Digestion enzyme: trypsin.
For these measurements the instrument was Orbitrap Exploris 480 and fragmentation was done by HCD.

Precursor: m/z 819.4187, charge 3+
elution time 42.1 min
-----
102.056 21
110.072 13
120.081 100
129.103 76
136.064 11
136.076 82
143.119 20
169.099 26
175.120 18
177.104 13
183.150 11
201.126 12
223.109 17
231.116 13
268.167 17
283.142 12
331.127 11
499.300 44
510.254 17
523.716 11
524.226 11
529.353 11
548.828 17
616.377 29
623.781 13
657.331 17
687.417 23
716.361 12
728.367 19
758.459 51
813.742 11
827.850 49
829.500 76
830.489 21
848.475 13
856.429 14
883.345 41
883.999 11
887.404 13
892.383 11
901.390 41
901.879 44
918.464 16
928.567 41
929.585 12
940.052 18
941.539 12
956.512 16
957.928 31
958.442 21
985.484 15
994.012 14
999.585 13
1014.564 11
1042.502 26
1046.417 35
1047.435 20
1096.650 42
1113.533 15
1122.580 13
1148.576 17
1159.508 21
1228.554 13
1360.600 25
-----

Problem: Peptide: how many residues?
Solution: 24 residues long.

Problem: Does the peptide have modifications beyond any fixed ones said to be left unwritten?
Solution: Yes, the peptide has oxidation on M1.

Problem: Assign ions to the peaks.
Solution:
- immonium E, 102.056
- immonium H, 110.072
- immonium Y, 136.076
- y(1), 175.120
- internal PAV, 268.167
- internal NPA, 283.142
- b(9)++, 523.716
- y(5), 529.353
- y(12)++, 548.828
- y(6), 616.377
- b(11)++, 623.781
- y(7), 687.417
- y(8), 758.459
- parent-NH3+++, 813.742
- y(9), 829.500
- b(8), 883.345
- y(10), 928.567
- y(11), 999.585
- b(9), 1046.417
- y(12), 1096.650
- b(10), 1159.508
- b(11)-H2O, 1228.554
- b(12), 1360.600

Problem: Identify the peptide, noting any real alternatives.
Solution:
1. M[Oxidation]GHPESEVYLSNPAVAAASAILGR [0.98]

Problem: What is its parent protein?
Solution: 3-isopropylmalate dehydratase large subunit (leuC, A0A6N7INW7, Desulfofundulus thermobenzoicus), residues 389 to 412 (not unique: other genes encoding it, 1).

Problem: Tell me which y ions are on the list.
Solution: y1, y5, y6, y7, y8, y9, y10, y11 and y12.

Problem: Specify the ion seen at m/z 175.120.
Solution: The peak at m/z 175.120 comes from y(1), that is, the last residue (R), charge 1+.